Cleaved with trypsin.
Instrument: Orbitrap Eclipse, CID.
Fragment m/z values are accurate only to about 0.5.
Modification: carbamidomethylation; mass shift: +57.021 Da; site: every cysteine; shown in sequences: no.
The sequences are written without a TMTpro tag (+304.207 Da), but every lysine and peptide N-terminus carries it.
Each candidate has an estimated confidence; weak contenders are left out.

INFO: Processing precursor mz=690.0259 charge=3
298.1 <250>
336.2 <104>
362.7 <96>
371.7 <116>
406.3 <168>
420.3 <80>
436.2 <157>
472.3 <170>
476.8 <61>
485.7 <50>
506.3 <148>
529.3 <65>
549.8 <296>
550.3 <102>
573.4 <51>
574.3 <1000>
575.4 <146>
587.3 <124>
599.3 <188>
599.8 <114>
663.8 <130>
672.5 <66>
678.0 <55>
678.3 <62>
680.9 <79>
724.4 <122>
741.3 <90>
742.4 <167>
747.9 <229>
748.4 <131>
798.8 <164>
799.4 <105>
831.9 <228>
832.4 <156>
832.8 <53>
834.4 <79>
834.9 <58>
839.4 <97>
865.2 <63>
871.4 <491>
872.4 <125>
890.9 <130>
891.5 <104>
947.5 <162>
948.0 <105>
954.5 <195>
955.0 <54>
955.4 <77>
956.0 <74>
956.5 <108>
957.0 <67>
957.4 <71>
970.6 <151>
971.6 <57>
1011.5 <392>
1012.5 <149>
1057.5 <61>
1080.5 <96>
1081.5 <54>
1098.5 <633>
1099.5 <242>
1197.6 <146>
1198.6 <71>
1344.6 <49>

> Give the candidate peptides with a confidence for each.
* TPAPAEVSGDDHDALLR, 0.99

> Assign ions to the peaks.
mz,ion
574.3,b3
1098.5,y10
871.4,b6
1011.5,y9
549.8,y10 2+
1099.5,y10 isotope
747.9,y14 2+
831.9,y16 2+
954.5,y8
599.3,y11 2+
472.3,y4
406.3,b1
742.4,b5
798.8,b13 2+
947.5,b16 2+
970.6,b7
1012.5,y9 isotope
506.3,y9 2+
575.4,b3 isotope
1197.6,y11
663.8,y12 2+ or b11-H2O 2+
890.9,b15 2+
872.4,b6 isotope
587.3,y5
724.4,y6
371.7,b5 2+
336.2,b4 2+
839.4,y7
362.7,y6 2+
1080.5,y10-H2O
741.3,b12 2+
420.3,y7 2+
834.4,b14 2+
1198.6,y11 isotope
529.3,b8 2+
1057.5,b8
971.6,b7 isotope
1344.6,b11

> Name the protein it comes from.
Tat pathway signal sequence domain protein (KY5_2926, A0A291Q935), residues 247 to 263.

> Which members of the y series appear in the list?
y4, y5, y6, y7, y8, y9, y10, y11, y14 and y16.

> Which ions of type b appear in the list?
b1, b3, b4, b5, b6, b7, b8, b11, b12, b13, b14, b15 and b16.